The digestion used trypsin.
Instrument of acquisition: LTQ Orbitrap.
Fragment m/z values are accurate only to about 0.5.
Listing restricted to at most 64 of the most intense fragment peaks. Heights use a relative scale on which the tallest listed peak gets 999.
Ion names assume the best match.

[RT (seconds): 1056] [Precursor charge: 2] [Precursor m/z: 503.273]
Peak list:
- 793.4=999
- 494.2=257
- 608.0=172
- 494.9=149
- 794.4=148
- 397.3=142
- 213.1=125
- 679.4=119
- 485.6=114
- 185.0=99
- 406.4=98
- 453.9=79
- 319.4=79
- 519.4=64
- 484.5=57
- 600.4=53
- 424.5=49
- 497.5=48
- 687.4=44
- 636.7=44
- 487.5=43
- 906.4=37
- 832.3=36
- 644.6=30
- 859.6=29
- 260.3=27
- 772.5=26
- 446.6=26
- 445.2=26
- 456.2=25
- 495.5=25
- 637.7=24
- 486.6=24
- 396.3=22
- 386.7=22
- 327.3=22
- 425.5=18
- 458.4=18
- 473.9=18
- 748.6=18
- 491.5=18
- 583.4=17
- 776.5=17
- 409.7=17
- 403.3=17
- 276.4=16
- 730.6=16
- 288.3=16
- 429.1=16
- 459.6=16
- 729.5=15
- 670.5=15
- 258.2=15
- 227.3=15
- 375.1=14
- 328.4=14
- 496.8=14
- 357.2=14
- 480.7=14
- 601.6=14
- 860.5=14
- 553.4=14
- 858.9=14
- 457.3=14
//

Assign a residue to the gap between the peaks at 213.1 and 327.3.
The step is 114.2; asparagine (N) has residue mass 114.0 and matches it.

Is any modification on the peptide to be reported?
Yes, the following: carbamidomethylation on C4.

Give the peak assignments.
m/z 319.4: y3 +TAK
m/z 406.4: y4 +S
m/z 519.4: y5 +I
m/z 260.3: y5++
m/z 679.4: y6 +C[Carbamidomethyl]
m/z 793.4: y7 +N
m/z 397.3: y7++
m/z 906.4: y8 +L
m/z 453.9: y8++
m/z 213.1: b2 +VL
m/z 327.3: b3 +N
m/z 487.5: b4 +C[Carbamidomethyl]
m/z 600.4: b5 +I
m/z 687.4: b6 +S
m/z 859.6: b8 +TA
m/z 185.0: a2
m/z 494.2: parent-H2O++
m/z 601.6: b5 M+1
m/z 794.4: y7 M+1
m/z 860.5: b8 M+1

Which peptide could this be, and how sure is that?
#1 VLNC[Carbamidomethyl]ISTAK [0.99]

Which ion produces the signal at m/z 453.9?
m/z 453.9 = y8++; the last 8 residues (LNCISTAK), charge 2+.

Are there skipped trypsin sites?
It has none.

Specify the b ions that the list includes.
b2, b3, b4, b5, b6 and b8.